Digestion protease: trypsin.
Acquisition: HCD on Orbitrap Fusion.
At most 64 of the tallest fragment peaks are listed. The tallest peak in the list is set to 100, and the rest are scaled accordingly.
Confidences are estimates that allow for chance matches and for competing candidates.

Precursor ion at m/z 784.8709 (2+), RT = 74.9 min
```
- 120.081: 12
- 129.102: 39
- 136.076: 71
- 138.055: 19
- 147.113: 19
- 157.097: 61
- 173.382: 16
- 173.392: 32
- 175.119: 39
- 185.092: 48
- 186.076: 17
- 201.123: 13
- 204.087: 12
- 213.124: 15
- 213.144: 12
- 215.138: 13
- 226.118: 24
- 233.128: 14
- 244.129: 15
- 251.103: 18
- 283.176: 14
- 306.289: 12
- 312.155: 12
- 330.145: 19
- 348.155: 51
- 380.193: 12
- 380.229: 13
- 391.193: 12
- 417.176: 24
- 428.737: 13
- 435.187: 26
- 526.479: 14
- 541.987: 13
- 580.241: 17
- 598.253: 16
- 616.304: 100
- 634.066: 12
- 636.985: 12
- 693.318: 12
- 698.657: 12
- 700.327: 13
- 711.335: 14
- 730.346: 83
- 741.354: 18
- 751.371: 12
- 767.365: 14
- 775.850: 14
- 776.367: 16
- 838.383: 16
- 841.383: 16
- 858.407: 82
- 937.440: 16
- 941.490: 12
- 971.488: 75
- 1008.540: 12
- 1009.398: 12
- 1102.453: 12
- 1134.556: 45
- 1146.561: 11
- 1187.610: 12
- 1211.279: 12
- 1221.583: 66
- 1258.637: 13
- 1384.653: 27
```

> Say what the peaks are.
imm Y: 136.08
a2: 157.10
y1: 175.12
b2: 185.09
PQ internal: 226.12
YS internal: 251.10
b3-H2O: 330.15
b3: 348.16
y3: 391.19
b4-H2O: 417.18
b4: 435.19
b5-H2O: 580.24
b5: 598.25
y5: 616.30
b6-H2O: 693.32
b6: 711.34
y6: 730.35
y12++: 741.35
y7-NH3: 841.38
y7: 858.41
y8: 971.49
y9: 1134.56
y10: 1221.58
y11: 1384.65

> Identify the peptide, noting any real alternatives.
SPYSYLQNPQSER, probability 0.99

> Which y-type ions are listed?
y1, y3, y5, y6, y7, y8, y9, y10, y11 and y12.